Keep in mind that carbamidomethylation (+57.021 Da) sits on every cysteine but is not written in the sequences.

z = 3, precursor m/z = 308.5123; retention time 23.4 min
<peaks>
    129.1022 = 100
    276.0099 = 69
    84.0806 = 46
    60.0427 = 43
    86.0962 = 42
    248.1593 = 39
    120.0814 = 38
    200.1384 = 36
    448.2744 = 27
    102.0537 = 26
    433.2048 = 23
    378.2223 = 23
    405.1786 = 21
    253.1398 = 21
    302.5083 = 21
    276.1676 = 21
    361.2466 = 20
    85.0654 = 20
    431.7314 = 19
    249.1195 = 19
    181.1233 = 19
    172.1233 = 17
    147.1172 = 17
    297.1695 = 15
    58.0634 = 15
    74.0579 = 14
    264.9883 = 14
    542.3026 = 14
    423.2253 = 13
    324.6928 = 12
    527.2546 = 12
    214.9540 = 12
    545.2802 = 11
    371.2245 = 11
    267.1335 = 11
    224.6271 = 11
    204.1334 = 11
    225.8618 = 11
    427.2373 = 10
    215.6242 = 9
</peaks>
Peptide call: AKFESLTK
ID confidence: 98%
Modified residues: none
Molecular formula: C42H70N10O13
Monoisotopic mass: 922.5124 Da
Error: +2.9 ppm
Bonds covered: 4 of 7
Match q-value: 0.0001
Source protein: Chaperone protein DnaK (dnaK, Q9HHB9)
Residues: 277-284
Protein's organism: Haloferax mediterranei
Precursor neutral mass: 922.515 Da
Order taken from the database: A1-K2, F3-E4, T7-K8
Marked peaks: imm. K-17 84.0806 | imm. L/I 86.0962 | imm. E 102.0537 | imm. F 120.0814 | y_1-18 129.1022 | y_3^2+ 181.1233 | b_2 200.1384 | y_2 248.1593 | p-18^3+ 302.5083 | y_3 361.2466 | y_4 448.2744

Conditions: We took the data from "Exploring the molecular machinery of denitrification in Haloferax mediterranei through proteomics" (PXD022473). Material from Haloferax mediterranei ATCC 33500 was analysed. Conditions of this sample: strain: R-4 (ATCC 33500); material: membrane fraction (detergent micelles); genotype: wild type; treatment: anaerobic with 50 mM nitrate (denitrifying); time: 6 days anaerobic incubation; medium: 20% salt water with 0.5% yeast extract; extract: Triton X-100 solubilised membrane proteins; method: reversed-phase peptide LC, positive ESI QTOF, Auto MS/MS. Protease for the digest: trypsin. Fragmentation was carried out by CID.